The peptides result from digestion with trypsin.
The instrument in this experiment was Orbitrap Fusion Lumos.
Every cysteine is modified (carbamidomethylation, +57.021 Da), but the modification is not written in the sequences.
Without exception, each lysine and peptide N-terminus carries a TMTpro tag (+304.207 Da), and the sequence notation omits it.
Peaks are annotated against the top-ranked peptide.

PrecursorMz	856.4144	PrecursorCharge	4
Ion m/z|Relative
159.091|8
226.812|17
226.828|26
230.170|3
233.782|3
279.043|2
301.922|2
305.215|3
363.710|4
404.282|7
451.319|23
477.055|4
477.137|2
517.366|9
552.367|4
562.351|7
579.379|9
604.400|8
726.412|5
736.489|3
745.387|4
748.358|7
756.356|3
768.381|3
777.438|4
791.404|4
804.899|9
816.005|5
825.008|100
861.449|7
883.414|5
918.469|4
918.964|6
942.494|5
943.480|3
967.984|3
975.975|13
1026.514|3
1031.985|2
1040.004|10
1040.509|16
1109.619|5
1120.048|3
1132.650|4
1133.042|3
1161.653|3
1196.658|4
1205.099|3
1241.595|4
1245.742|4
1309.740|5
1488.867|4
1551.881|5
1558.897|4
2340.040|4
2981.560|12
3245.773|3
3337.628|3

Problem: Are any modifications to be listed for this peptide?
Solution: Yes, namely oxidation on M21.

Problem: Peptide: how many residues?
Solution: 23 amino acid residues.

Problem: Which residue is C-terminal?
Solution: That is lysine (K).

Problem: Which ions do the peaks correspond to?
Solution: 451.319 y1+, 579.379 y2+, 726.412 y3+, 363.710 y3++, 942.494 y5+, 768.381 b4+, 883.414 b5+, 748.358 b10++, 804.899 b11++, 861.449 b12++, 918.469 b13++, 975.975 b14++, 1040.004 b15++, 1133.042 b16++, 562.351 y2-NH3+, 777.438 y4-CH4SO+, 159.091 imm. W, 305.215 intact tag, 918.964 b13++ M+1, 1040.509 b15++ M+1

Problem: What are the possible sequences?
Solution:
* GQYDDVNRENLLNDQWSETDM[+15.9949]QK [99%]

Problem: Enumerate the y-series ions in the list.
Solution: y1, y2, y3 and y5.

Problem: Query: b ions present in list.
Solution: b4, b5, b10, b11, b12, b13, b14, b15 and b16.